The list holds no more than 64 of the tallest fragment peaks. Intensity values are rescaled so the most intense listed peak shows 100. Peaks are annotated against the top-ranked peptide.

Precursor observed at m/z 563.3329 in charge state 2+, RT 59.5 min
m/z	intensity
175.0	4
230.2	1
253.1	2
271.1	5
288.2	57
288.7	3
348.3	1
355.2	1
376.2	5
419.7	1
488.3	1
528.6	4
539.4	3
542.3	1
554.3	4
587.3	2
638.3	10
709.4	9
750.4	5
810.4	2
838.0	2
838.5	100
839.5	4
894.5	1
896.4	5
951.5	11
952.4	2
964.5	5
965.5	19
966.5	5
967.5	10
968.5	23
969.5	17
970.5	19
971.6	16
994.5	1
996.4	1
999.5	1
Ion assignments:
mz,ion
175.0,y1+
271.1,y2-NH3+
288.2,y2+
376.2,b1+
539.4,b2+
554.3,precursor-H2O++
587.3,y5+
638.3,b3+
709.4,b4+
750.4,y6+
810.4,a5+
838.5,b5+
839.5,b5+ M+1
951.5,b6+
952.4,b6+ M+1
Top hit: (+304.21)-AYVAELR, 0.99
Modifications: a TMTpro tag on the N-terminus | Chemical formula: C45[13C]7H85N11[15N]2O14 | Error: -0.2 ppm | Backbone bonds with an ion: 6 of 6 | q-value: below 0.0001 | From protein: Aspartyl/glutamyl-tRNA(Asn/Gln) amidotransferase subunit B (gatB, A0A291QGN3) | Location: 193-199 | Protein's organism: Streptomyces formicae

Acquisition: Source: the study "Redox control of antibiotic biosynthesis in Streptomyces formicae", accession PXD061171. Origin (species): Streptomyces formicae. Recorded for this sample: material: whole-cell biomass; medium: SFM agar; time: 5 days growth. Proteins were proteolysed with trypsin. Mass spectrometer: Orbitrap Eclipse. Fragmentation method: CID. MS2 resolution: low (0.5 m/z tolerance).